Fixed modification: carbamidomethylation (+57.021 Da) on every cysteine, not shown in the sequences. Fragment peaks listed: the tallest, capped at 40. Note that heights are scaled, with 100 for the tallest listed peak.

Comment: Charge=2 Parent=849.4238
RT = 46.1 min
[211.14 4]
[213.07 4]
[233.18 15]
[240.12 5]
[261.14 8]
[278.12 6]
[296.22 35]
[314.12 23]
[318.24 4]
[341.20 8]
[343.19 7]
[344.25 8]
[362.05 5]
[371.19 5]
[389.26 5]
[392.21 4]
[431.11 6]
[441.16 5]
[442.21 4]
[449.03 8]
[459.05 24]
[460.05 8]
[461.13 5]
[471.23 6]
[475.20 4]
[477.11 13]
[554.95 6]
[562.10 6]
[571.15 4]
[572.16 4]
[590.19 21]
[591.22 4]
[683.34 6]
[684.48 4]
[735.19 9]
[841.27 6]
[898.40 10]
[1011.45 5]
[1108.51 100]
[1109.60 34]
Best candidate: DPTYLPIYGSSELSR (confident, 99%)
Calculated monoisotopic mass: 1696.8308 Da
Cleavages seen: 8 of 14
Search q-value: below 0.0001
Source protein: Protein DltD (dltD, P39578)
Protein positions: 60-74
Fragment assignments: 213.07: b2 | 296.22: b3-H2O | 314.12: b3 | 459.05: b4-H2O | 460.05: b4-H2O iso1 | 477.11: b4 | 554.95: y10²⁺ | 572.16: b5-H2O | 590.19: b5 | 591.22: y5 | 735.19: y7 | 898.40: y8 | 1011.45: y9 | 1108.51: y10 | 1109.60: y10 iso1

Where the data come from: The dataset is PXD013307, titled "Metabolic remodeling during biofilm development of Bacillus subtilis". The biological material was derived from Bacillus subtilis subsp. subtilis NCIB 3610 = ATCC 6051 = DSM 10. enzyme=trypsin. Fragmentation: HCD. MS2 resolution: low (0.5 m/z tolerance).